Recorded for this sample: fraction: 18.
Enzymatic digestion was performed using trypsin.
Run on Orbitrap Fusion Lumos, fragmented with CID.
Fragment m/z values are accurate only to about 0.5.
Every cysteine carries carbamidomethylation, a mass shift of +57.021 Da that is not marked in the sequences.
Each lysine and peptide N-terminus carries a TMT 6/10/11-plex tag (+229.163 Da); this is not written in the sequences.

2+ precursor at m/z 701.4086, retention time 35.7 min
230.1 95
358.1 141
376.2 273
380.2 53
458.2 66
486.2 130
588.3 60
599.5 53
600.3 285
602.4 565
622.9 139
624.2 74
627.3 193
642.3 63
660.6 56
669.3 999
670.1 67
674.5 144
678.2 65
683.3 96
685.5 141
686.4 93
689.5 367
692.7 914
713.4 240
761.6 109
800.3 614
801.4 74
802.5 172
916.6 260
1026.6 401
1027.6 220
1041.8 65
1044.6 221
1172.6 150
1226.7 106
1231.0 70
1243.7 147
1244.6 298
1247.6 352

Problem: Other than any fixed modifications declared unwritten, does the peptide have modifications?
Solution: No modification to report.

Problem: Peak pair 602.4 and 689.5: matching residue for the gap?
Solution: Here the gap is 87.1, a match for serine (S) with its residue mass of 87.0.

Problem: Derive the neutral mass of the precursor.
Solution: 1400.803 Da, the result of (m/z minus 1.00728) times 2.

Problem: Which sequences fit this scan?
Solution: QQNLSPEK, almost certain

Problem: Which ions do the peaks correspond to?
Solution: 692.7 -> p-H2O++, 800.3 -> b5, 602.4 -> y3, 1026.6 -> b7, 689.5 -> y4, 600.3 -> b3, 376.2 -> y1, 916.6 -> y6, 713.4 -> b4, 1044.6 -> y7, 1027.6 -> b7 iso1, 802.5 -> y5, 358.1 -> b1, 685.5 -> a4, 486.2 -> b2, 801.4 -> b5 iso1, 458.2 -> a2

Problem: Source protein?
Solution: Nuclear prelamin A recognition factor (NARF, Q9UHQ1), residues 212 to 219.